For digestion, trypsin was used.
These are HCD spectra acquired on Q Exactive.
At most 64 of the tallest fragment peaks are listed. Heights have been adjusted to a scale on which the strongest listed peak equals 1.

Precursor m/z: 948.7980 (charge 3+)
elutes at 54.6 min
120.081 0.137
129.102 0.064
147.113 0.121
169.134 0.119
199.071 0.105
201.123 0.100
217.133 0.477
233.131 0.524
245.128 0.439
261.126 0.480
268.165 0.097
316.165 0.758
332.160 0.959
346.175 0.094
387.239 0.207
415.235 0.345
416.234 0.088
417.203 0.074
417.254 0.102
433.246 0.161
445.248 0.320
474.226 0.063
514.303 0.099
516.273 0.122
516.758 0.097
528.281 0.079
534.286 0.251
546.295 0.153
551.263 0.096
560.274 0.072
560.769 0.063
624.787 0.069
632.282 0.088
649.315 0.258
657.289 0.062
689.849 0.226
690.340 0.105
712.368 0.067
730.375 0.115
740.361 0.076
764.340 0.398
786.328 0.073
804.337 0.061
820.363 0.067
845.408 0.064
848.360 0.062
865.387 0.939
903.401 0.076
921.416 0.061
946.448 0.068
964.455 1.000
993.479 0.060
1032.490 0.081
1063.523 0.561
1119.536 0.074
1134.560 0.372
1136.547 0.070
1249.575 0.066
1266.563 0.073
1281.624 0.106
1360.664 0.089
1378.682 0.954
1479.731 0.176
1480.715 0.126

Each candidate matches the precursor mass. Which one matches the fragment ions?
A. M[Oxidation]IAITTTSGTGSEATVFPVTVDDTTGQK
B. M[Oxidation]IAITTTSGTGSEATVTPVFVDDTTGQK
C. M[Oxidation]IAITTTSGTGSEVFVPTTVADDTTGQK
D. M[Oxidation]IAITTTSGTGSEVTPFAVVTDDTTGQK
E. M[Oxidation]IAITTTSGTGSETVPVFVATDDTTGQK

Result: D, M[Oxidation]IAITTTSGTGSEVTPFAVVTDDTTGQK.

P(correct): 99%
Ions assigned: {"imm. F": 120.081, "y1-H2O": 129.102, "y1": 147.113, "VT internal": 201.123, "PF-CO internal": 217.133, "a2": 233.131, "PF internal": 245.128, "b2": 261.126, "b3-CH4SO": 268.165, "PFA internal": 316.165, "b3": 332.160, "TPF internal": 346.175, "PFAV internal": 415.235, "a4": 417.254, "b4": 445.248, "PFAVV internal": 514.303, "y5-H2O": 516.273, "b5-H2O": 528.281, "y5": 534.286, "b5": 546.295, "y6-NH3": 632.282, "y6": 649.315, "y13^2": 689.849, "b7-H2O": 730.375, "y14^2": 740.361, "y7": 764.340, "y16-H2O^2": 845.408, "y8-NH3": 848.360, "y8": 865.387, "y9-H2O": 946.448, "y9": 964.455, "b10": 993.479, "b11-H2O": 1032.490, "y10": 1063.523, "b12-H2O": 1119.536, "y11": 1134.560, "y12": 1281.624, "y13-H2O": 1360.664, "y13": 1378.682, "y14": 1479.731}